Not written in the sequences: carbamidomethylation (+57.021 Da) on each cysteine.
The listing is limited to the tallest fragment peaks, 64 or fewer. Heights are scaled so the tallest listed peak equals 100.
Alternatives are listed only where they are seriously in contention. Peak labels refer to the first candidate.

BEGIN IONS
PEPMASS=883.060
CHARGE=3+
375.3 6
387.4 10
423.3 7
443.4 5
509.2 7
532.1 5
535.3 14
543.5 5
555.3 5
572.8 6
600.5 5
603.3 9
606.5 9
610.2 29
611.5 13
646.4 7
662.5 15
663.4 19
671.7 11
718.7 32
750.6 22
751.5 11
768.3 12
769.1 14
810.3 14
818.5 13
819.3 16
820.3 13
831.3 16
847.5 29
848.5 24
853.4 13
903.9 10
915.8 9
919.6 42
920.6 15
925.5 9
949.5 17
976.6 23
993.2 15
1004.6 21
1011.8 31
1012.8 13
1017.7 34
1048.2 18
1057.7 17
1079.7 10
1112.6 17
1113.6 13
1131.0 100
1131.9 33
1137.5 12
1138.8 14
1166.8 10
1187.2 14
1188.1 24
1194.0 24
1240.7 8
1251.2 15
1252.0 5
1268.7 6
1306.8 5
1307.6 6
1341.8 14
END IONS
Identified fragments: 375.3 = y3 +IDK, 535.3 = y4 +C, 606.5 = y5 +A, 663.4 = y6 +G, 1011.8 = y9 +FNS, 1112.6 = y10 +T, 1240.7 = y11 +Q, 1341.8 = y12 +T, 671.7 = y12^2, 915.8 = y17^2, 818.5 = b8, 1004.6 = b9 +W, 1306.8 = b13, 819.3 = b16^2 +TQT, 949.5 = b18^2 +FN, 993.2 = b19^2 +S, 1194.0 = b23^2, 646.4 = y6-17, 847.5 = y8-17, 443.4 = b4-17, 600.5 = b6-18, 1048.2 = b21-18^2, 976.6 = a9, 750.6 = y7 or y14^2, 1251.2 = b24^2 or y24-18^2, 1012.8 = y9+i, 1113.6 = y10+i
Rank 1: KTDN(deam)GTEAWGSSATQTFNSGACIDK [fairly high]
Mods: deamidation on N4
Elemental formula: C109H167N31O44S
Intensity explained: 39%
Bond coverage: 12 of 24
Source protein: Trinucleotide repeat-containing gene 6A protein (TNRC6A, Q8NDV7)
Observed mass: 2646.158 Da

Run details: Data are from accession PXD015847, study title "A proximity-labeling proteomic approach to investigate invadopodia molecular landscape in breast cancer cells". The sample is from Homo sapiens. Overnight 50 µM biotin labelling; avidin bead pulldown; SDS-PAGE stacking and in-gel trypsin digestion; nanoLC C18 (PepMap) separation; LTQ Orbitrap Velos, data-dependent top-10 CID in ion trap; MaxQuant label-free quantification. Conditions of this sample: strain: MDA-MB-231; material: cells; extract: avidin pulldown of biotinylated proteins. Digested with trypsin. The data come from LTQ Orbitrap Velos. MS2 resolution: low (0.5 m/z tolerance).